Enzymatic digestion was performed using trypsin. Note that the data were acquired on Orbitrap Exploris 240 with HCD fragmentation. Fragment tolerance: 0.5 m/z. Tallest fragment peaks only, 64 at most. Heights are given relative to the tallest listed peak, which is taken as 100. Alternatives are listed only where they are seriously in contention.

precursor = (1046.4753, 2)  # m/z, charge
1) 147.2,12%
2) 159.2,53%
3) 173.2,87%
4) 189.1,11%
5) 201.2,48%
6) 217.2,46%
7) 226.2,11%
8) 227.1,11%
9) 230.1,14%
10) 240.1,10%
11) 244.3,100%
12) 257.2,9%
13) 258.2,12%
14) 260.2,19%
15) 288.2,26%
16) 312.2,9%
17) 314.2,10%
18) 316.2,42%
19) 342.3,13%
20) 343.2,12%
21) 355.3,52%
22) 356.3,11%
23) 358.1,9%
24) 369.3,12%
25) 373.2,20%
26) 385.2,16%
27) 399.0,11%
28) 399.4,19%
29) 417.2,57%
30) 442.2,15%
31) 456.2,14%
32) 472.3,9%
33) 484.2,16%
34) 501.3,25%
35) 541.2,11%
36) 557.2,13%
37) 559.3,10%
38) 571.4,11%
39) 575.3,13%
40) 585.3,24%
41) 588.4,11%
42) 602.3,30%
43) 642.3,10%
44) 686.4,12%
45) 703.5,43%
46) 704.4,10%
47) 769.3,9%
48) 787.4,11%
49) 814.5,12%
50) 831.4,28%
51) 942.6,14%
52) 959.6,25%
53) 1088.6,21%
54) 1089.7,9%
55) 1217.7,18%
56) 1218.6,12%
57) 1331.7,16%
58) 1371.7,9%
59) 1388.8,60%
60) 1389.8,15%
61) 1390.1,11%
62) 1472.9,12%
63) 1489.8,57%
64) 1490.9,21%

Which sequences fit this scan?
SIDTWTGNEEQQTTQEPK, very high

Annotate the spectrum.
147.2: y1, 159.2: imm W, 173.2: a2, 201.2: b2, 226.2: y2-H2O, 244.3: y2, 288.2: a3, 316.2: b3, 355.3: y3-H2O, 373.2: y3, 417.2: b4, 501.3: y4, 575.3: a5, 585.3: b5-H2O, 602.3: y5, 686.4: b6-H2O or y6-NH3, 703.5: y6, 704.4: b6, 814.5: y7-NH3, 831.4: y7, 942.6: y8-NH3, 959.6: y8, 1088.6: y9, 1089.7: y9 M+1, 1217.7: y10, 1218.6: y10 M+1, 1331.7: y11, 1371.7: b12-H2O or y12-NH3, 1388.8: y12, 1389.8: y12 M+1, 1489.8: y13, 1490.9: y13 M+1

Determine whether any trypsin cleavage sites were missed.
There are none.